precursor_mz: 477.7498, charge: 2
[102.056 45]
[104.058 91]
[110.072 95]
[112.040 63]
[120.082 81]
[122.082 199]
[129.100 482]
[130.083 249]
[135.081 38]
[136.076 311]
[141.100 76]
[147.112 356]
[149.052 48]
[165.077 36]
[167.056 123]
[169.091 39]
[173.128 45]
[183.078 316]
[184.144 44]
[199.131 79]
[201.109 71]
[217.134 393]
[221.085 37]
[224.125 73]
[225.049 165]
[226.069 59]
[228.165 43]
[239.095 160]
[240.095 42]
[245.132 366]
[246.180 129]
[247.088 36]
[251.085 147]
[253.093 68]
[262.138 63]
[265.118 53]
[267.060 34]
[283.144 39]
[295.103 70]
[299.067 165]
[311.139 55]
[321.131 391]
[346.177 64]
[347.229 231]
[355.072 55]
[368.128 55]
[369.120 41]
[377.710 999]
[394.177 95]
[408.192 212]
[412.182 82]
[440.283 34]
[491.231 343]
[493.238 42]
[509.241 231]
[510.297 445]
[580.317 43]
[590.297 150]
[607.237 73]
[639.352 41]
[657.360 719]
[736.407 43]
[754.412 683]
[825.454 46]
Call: [+42.0106]-SAPFYTVK
Assignment confidence: almost certain, 99%
Lower-ranked matches: n/a
Formula: C46H67N9O13
Monoisotopic mass: 953.4858 Da
Error: -0.8 ppm
Share of listed intensity explained: 49%
Order taken from the database: none
Peak labels: 102.056 is a1; 120.082 is Imm-F; 136.076 is Imm-Y; 147.112 is y1; 183.078 is b2-H2O; 246.180 is y2; 265.118 is internal YT; 283.144 is internal FY-CO; 311.139 is internal FY; 347.229 is y3; 377.710 is y6++; 408.192 is internal PFY; 509.241 is internal PFYT; 510.297 is y4; 639.352 is y5-H2O; 657.360 is y5; 736.407 is y6-H2O; 754.412 is y6; 825.454 is y7

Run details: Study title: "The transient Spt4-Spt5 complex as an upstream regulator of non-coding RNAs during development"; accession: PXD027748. Organism of origin: Paramecium tetraurelia. Sample conditions: material: whole-cell extract; time: beginning of sexual cycle (meiosis); medium: WGP medium, then starved; extract: anti-FLAG immunoprecipitate. Cleavage enzyme: trypsin. Data were collected on Q Exactive.